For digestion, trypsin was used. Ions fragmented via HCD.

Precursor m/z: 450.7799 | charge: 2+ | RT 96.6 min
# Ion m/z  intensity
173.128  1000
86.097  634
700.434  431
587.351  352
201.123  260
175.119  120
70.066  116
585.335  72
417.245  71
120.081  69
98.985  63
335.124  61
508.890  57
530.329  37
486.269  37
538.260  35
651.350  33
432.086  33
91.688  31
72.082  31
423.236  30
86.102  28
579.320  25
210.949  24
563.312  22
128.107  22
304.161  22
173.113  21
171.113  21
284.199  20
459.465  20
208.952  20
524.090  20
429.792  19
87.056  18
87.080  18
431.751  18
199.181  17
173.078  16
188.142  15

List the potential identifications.
SILGLLER - firm

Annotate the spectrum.
* 86.097 = imm(L/I)
* 171.113 = internal LG
* 173.128 = a2+
* 175.119 = y1+
* 201.123 = b2+
* 284.199 = internal ILG
* 304.161 = y2+
* 417.245 = y3+
* 530.329 = y4+
* 587.351 = y5+
* 700.434 = y6+

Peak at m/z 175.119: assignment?
That's y1+ at m/z 175.119, in other words the last residue (R), charge 1+.